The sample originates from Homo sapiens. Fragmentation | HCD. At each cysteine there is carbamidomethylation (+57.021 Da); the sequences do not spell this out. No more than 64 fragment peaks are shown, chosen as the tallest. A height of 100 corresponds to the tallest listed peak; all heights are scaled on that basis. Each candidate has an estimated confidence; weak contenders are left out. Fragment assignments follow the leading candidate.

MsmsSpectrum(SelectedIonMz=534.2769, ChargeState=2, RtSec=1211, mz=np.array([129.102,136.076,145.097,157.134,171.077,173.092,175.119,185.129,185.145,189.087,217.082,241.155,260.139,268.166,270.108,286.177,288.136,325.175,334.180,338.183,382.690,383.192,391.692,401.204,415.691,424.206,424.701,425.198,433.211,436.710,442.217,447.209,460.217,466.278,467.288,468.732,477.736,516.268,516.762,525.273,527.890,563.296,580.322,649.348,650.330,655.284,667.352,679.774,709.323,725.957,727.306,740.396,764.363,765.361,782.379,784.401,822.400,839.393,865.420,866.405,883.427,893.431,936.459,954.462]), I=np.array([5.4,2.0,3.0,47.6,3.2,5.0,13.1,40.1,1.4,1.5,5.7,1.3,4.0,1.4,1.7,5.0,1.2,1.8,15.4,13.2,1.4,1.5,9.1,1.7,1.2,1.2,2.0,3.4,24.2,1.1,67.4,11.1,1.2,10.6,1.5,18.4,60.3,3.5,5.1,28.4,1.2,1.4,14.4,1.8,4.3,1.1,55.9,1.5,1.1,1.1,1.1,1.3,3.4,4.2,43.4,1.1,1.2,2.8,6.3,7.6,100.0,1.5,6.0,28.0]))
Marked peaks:
- y1, 175.12
- y2, 338.18
- y3, 466.28
- y4, 580.32
- y5, 667.35
- y5++, 334.18
- y6, 782.38
- y6++, 391.69
- y7, 883.43
- y7++, 442.22
- y8, 954.46
- y8++, 477.74
- b2, 185.13
- b3, 286.18
- b4, 401.20
- b8, 893.43
- y4-NH3, 563.30
- y5-H2O, 649.35
- y5-NH3, 650.33
- y5-H2O++, 325.18
- y6-H2O, 764.36
- y6-H2O++, 382.69
- y7-H2O, 865.42
- y7-NH3, 866.41
- y7-H2O++, 433.21
- y8-H2O, 936.46
- y8-H2O++, 468.73
- b3-H2O, 268.17
- b4-H2O, 383.19
- a2, 157.13
- prec-H2O++, 525.27
- AT-CO internal, 145.10
- AT internal, 173.09
- TD-CO internal, 189.09
- TD internal, 217.08
- immonium Y, 136.08
Leading candidate: LATDSNKYR
Assignment confidence: near certain
Other candidates: nothing close
Elemental formula: C45H74N14O16
Calculated monoisotopic mass: 1066.5407 Da
Precursor mass error: -1.4 ppm
Share of listed intensity explained: 91%
Backbone bonds with an ion: 8 of 8
Protein: Interferon-related developmental regulator 2 (IFRD2, Q12894)
Residues: 313-321
Species: Homo sapiens
Precursor neutral mass: 1066.539 Da